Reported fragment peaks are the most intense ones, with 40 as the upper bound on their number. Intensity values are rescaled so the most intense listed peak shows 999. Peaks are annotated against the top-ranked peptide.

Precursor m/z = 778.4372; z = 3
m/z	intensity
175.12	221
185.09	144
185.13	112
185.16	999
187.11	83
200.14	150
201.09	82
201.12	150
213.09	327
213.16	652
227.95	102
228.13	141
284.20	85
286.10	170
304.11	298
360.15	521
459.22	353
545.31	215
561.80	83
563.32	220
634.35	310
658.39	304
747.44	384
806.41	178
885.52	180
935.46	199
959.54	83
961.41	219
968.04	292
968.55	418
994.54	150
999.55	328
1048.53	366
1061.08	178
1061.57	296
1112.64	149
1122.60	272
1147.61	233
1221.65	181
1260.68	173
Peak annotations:
545.31  y5
658.39  y6
885.52  y8
999.55  y9
1112.64  y10
968.04  y17++
1061.08  y19++
213.16  b2
284.20  b3
994.54  b9
1122.60  b10
561.80  b10++
1221.65  b11
959.54  y17-NH3++
185.16  a2
185.09  internal-DP-CO
185.13  internal-LA
200.14  internal-QV-CO
213.09  internal-DP
228.13  internal-QV
1061.57  y19++ 13C
Likeliest peptide: VLADPNRLDQVLNNLLNNAVK, 0.99
Modifications: none
Elemental formula: C101H173N31O32
Mass error: +1.5 ppm
Matched intensity: 53%
Bond coverage: 10 of 20
Protein match: histidine kinase (MXAN_4445, Q1D407)
Location: 535-555
Organism: Myxococcus xanthus
Precursor neutral mass: 2332.290 Da
Stretches of unproven order: V1-L2, P5-D9, N14-L15, N17-K21

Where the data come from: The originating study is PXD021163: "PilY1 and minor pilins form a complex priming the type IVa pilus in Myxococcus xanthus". The sample was obtained from Myxococcus xanthus DK 1622. Experimental condition: strain: DK1622 derivative. The sample was digested using trypsin. Instrument = Q Exactive.